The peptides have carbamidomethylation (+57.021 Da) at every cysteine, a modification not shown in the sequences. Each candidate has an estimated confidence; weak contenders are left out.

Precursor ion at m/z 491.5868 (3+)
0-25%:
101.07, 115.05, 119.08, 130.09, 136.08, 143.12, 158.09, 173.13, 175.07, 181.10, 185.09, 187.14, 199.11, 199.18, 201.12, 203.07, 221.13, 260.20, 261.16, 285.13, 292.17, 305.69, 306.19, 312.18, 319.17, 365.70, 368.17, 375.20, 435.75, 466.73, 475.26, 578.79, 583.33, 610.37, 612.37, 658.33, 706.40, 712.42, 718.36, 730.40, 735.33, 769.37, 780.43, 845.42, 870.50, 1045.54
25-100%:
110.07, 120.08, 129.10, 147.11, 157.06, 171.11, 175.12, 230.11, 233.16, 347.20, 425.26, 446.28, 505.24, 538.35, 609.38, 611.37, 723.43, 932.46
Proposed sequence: PTTQISDFHVATR
Certainty: 99%
Formula: C64H101N19O21
Mass error: -2.3 ppm
Intensity explained: 39%
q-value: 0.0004
From protein: Beta-galactosidase (lacZ, P00722)
Protein's organism: Escherichia coli
Order not fixed by the main ion series: P1-T2, T3-Q4, A11-T12
Annotation:
y1	175.12
y3	347.20
y4	446.28
y5	583.33
y5^2	292.17
y6	730.40
y6^2	365.70
y7	845.42
y8	932.46
y8^2	466.73
y9	1045.54
b2	199.11
y1-NH3	158.09
y10-NH3^2	578.79
b2-H2O	181.10
b9-H2O^2	505.24
a2	171.11
Imm-Q	101.07
Imm-H	110.07
Imm-F	120.08

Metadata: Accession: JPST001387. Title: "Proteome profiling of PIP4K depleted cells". The origin of the sample is Homo sapiens. Experimental condition: strain: U2OS; material: cells. Proteolysis: trypsin. Measurements were performed with Q Exactive as the instrument.